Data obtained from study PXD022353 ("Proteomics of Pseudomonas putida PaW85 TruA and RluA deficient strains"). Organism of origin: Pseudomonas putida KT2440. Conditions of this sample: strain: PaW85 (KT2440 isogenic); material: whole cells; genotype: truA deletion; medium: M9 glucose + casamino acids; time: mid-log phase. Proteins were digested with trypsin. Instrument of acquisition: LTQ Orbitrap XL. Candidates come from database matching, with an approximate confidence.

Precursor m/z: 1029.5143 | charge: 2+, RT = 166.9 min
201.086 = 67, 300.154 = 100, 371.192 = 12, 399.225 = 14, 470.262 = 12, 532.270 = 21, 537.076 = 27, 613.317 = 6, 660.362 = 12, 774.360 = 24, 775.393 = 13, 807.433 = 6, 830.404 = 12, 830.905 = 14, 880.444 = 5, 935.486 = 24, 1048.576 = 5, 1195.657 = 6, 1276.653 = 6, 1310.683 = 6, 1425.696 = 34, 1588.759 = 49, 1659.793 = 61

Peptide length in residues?
A total of 19 residues.

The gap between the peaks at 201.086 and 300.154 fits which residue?
Measured gap 99.068 versus residue mass 99.068: a match to valine (V).

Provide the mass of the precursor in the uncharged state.
Multiplying (m/z − 1.00728) by 2 gives a neutral mass of 2057.014 Da.

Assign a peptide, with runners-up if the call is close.
AEVVAYDDFIQFKGEAGAK (very high, 99%)

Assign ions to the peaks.
| m/z | ion |
|---|---|
| 201.086 | b2 |
| 300.154 | b3 |
| 399.225 | b4 |
| 470.262 | b5 |
| 532.270 | y6 |
| 660.362 | y7 |
| 807.433 | y8 |
| 830.404 | y15++ |
| 830.905 | y15++ iso1 |
| 935.486 | y9 |
| 1048.576 | y10 |
| 1195.657 | y11 |
| 1310.683 | y12 |
| 1425.696 | y13 |
| 1588.759 | y14 |
| 1659.793 | y15 |

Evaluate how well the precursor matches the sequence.
The error is +1.7 ppm relative to the theoretical m/z of 1029.5126.

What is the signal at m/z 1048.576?
At m/z 1048.576 the ion is y10, which denotes the last 10 residues (IQFKGEAGAK), charge 1+.